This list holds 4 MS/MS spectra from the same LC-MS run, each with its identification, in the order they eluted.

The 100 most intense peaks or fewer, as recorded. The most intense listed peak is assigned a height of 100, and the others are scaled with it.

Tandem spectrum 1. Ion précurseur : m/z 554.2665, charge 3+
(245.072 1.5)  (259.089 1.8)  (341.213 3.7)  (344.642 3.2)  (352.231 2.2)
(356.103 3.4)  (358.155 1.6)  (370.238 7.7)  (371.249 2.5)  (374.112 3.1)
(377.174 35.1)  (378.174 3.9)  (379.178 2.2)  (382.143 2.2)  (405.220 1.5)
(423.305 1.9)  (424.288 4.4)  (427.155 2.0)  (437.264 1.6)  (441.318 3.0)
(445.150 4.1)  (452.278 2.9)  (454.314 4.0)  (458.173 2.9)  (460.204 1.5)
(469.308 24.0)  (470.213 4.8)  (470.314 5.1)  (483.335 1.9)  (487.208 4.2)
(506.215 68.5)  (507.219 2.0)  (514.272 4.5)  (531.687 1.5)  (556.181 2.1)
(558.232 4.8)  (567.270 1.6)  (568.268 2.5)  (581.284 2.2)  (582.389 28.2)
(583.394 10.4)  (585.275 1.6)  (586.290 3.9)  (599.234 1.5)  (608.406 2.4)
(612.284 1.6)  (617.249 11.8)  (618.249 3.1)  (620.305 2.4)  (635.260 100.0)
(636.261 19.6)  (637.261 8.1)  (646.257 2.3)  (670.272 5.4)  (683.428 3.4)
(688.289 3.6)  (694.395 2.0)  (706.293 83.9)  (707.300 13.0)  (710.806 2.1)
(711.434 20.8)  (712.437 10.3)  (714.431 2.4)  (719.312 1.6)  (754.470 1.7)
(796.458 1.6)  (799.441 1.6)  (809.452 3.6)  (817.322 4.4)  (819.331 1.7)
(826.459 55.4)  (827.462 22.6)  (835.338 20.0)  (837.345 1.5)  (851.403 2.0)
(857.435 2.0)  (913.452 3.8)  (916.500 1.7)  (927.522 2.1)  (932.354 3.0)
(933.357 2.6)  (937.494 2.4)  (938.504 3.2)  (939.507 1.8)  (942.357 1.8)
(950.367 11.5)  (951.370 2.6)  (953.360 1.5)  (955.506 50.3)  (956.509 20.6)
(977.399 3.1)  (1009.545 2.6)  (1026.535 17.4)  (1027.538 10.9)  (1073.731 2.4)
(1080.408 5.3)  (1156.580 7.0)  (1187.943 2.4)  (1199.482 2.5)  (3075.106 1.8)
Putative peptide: KIQVLEDEAEESDR
Estimated probability: 99%
Monoisotopic mass: 1659.7952 Da; Protein match: Tropomyosin (PDIGIT_LOCUS14794, A0A9W4USX4)
Labelled peaks: 377.174 -> y(3), 506.215 -> y(4), 635.260 -> y(5), 706.293 -> y(6), 835.338 -> y(7), 950.367 -> y(8), 370.238 -> b(3), 469.308 -> b(4), 582.389 -> b(5), 711.434 -> b(6), 826.459 -> b(7), 955.506 -> b(8), 1026.535 -> b(9), 617.249 -> y(5)-H2O, 688.289 -> y(6)-H2O, 344.642 -> y(6)-H2O++, 817.322 -> y(7)-H2O, 932.354 -> y(8)-H2O, 531.687 -> y(9)-NH3++, 352.231 -> b(3)-H2O, 452.278 -> b(4)-NH3, 405.220 -> b(7)-NH3++, 937.494 -> b(8)-H2O, 245.072 -> int(ED), 259.089 -> int(EE), 341.213 -> int(IQV), 358.155 -> int(LED), 445.150 -> int(EDEA), 378.174 -> y(3) 13C, 379.178 -> y(3) 13C2, 470.314 -> b(4) 13C, 507.219 -> y(4) 13C, 583.394 -> b(5) 13C, 618.249 -> y(5)-H2O 13C, 636.261 -> y(5) 13C, 637.261 -> y(5) 13C2, 707.300 -> y(6) 13C, 712.437 -> b(6) 13C, 827.462 -> b(7) 13C, 933.357 -> y(8)-H2O 13C, 951.370 -> y(8) 13C, 956.509 -> b(8) 13C, 1027.538 -> b(9) 13C

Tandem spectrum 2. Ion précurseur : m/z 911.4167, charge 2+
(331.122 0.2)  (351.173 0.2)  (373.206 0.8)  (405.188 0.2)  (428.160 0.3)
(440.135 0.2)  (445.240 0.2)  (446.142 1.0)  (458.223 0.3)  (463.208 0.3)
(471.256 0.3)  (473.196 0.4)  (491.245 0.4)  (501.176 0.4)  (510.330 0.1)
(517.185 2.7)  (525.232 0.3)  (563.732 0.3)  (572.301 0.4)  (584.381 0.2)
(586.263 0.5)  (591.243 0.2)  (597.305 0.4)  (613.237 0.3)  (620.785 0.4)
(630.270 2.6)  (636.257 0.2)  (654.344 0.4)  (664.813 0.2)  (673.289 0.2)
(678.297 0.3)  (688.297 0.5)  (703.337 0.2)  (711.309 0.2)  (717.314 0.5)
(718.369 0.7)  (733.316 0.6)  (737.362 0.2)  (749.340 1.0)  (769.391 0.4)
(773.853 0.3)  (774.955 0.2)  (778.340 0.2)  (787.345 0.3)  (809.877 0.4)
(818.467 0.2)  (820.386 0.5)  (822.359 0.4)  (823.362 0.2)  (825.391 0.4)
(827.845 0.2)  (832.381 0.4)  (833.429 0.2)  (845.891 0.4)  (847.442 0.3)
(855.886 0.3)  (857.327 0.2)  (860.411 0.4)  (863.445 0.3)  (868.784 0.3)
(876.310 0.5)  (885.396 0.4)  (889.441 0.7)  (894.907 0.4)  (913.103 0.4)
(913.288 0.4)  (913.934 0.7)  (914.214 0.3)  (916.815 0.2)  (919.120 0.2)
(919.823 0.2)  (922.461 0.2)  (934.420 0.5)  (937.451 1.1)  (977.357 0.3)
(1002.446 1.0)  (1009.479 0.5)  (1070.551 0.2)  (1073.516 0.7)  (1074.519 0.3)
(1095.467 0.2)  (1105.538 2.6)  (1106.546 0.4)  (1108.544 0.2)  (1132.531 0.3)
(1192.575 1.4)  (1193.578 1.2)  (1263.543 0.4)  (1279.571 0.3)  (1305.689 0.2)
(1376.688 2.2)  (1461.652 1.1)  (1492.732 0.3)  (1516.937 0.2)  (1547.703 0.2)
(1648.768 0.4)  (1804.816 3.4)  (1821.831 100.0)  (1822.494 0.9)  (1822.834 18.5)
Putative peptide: [Acetyl]-SNSDALSPAPHMQAPEK
Estimated probability: 90%
Monoisotopic mass: 1820.8363 Da; Protein match: Major facilitator superfamily (MFS) profile domain-containing protein (PDIGIT_LOCUS7237, A0A9W4UH36)
Labelled peaks: 373.206 -> y(3), 572.301 -> y(5), 703.337 -> y(6), 937.451 -> y(8), 1105.538 -> y(10), 1192.575 -> y(11), 1376.688 -> y(13), 331.122 -> b(3), 517.185 -> b(5), 630.270 -> b(6), 885.396 -> b(9), 773.853 -> b(15)++, 737.362 -> y(14)-H2O++, 613.237 -> b(6)-NH3, 1821.831 -> parent, 1106.546 -> y(10) 13C, 1193.578 -> y(11) 13C, 1822.834 -> parent 13C

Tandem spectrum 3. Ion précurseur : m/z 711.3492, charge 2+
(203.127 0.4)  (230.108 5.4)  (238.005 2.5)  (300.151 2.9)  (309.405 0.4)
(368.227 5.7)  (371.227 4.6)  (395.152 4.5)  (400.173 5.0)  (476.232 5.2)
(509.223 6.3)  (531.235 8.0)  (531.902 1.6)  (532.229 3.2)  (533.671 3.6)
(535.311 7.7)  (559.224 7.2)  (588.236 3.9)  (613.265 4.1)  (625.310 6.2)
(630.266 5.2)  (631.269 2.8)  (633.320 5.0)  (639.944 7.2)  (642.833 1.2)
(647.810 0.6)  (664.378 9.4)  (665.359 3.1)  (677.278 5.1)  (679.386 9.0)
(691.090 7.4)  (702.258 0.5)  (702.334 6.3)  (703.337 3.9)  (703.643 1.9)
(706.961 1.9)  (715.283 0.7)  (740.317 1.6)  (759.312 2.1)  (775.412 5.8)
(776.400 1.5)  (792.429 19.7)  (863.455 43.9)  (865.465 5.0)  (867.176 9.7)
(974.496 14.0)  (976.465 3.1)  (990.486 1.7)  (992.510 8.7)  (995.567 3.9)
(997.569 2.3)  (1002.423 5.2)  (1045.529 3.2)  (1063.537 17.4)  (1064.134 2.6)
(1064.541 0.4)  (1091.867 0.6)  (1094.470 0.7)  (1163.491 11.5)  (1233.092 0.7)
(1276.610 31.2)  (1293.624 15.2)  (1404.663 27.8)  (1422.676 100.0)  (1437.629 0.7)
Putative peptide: GATEAEAQEFQLK
Estimated probability: 99%
Monoisotopic mass: 1420.6834 Da; Protein match: Myosin-2 (PDIGIT_LOCUS6387, A0A9W4XIM7)
Labelled peaks: 535.311 -> y(4), 664.378 -> y(5), 792.429 -> y(6), 863.455 -> y(7), 992.510 -> y(8), 1063.537 -> y(9), 1293.624 -> y(11), 230.108 -> b(3), 559.224 -> b(6), 630.266 -> b(7), 371.227 -> y(3)-NH3, 775.412 -> y(6)-NH3, 974.496 -> y(8)-H2O, 1045.529 -> y(9)-H2O, 1276.610 -> y(11)-NH3, 740.317 -> b(8)-H2O, 531.235 -> a(6), 702.334 -> parent-H2O++, 631.269 -> b(7) 13C, 1064.541 -> y(9) 13C

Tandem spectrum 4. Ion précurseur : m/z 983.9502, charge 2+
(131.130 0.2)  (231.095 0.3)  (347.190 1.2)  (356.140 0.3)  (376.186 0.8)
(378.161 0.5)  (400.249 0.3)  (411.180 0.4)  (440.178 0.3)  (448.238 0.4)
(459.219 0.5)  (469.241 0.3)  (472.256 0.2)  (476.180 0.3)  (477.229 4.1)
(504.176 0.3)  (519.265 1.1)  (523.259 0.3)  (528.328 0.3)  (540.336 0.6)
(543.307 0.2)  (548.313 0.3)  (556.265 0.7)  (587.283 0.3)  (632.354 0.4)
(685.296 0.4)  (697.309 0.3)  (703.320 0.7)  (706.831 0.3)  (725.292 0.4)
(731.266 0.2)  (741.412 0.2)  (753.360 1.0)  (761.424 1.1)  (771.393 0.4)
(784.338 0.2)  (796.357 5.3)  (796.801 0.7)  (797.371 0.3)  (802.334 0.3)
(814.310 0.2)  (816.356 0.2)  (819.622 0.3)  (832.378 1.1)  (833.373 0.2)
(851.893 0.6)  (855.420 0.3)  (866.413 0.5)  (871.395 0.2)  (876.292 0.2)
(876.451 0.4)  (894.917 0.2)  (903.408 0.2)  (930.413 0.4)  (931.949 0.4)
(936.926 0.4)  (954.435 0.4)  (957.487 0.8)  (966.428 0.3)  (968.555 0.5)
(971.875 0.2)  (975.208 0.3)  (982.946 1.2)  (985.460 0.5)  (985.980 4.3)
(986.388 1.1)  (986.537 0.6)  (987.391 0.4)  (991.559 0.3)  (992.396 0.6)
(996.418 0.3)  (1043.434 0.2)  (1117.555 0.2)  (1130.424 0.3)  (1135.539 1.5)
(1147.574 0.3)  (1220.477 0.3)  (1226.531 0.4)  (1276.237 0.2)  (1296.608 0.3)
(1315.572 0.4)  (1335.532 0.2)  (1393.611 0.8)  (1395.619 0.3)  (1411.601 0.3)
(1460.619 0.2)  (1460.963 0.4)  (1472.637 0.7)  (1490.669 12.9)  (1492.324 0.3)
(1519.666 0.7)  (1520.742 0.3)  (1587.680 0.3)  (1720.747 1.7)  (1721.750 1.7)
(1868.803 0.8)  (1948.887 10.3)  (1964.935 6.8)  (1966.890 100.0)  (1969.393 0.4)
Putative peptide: VFETPEEC[Carbamidomethyl]TNGAIATAEK
Estimated probability: 90%
Monoisotopic mass: 1965.8990 Da; Protein match: Probable enoyl-CoA hydratase, mitochondrial (PDIGIT_LOCUS13479, A0A9W4URV5)
Labelled peaks: 347.190 -> y(3), 448.238 -> y(4), 519.265 -> y(5), 632.354 -> y(6), 1135.539 -> y(11), 1393.611 -> y(13), 697.309 -> y(13)++, 1490.669 -> y(14), 796.357 -> y(15)++, 1720.747 -> y(16), 376.186 -> b(3), 477.229 -> b(4), 703.320 -> b(6), 832.378 -> b(7), 992.396 -> b(8), 1335.532 -> b(12), 1519.666 -> b(14), 957.487 -> y(10)-H2O, 1472.637 -> y(14)-H2O, 851.893 -> y(16)-H2O++, 459.219 -> b(4)-H2O, 556.265 -> b(5)-H2O, 1966.890 -> parent, 1721.750 -> y(16) 13C

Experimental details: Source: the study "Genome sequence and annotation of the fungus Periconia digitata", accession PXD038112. Source species: Periconia digitata. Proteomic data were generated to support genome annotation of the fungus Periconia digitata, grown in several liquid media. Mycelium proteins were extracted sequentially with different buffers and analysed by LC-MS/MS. Experimental condition: strain: Y3 (CNCM I-4278); material: mycelium. The peptides result from digestion with trypsin. The instrument in this experiment was timsTOF Pro.